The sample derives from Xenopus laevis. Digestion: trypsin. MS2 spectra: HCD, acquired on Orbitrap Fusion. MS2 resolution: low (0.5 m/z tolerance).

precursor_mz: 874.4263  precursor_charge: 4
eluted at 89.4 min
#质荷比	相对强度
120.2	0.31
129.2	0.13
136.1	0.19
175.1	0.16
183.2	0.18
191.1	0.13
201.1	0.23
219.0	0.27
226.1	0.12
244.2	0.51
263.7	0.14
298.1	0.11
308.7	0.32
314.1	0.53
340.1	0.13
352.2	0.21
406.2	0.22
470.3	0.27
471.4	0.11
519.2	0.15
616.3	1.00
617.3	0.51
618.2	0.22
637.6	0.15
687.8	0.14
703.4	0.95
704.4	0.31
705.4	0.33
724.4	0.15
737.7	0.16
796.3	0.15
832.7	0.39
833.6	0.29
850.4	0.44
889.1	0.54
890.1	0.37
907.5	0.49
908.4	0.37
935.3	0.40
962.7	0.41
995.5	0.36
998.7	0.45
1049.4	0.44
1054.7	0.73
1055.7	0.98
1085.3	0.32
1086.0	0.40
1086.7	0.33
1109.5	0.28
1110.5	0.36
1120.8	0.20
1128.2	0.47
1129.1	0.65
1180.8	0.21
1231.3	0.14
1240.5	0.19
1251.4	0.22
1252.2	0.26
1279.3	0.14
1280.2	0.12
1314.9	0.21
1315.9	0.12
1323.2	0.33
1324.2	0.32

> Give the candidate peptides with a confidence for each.
1. MSLPISATHLEINRQSSELFMDSGFSPLCQR	confident, 99%

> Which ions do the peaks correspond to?
imm(F) = 120.2, y1 = 175.1, a2 = 191.1, b2-H2O = 201.1, b2 = 219.0, y5++ = 308.7, y6++ = 352.2, y3 = 406.2, y4 = 519.2, y5 = 616.3, y5 iso1 = 617.3, y6 = 703.4, y6 iso1 = 704.4, b21+++ = 796.3, y7 = 850.4, y8 = 907.5, b19++ = 1054.7, y10 = 1109.5, b20++ = 1128.2, b11 = 1180.8, y11 = 1240.5, b22++ = 1251.4, y22++ = 1279.3, b24++ = 1323.2

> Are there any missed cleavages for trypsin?
Uncut after R14; total 1.

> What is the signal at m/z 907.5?
The peak at m/z 907.5 belongs to y8, i.e. the last 8 residues (GFSPLCQR), charge 1+.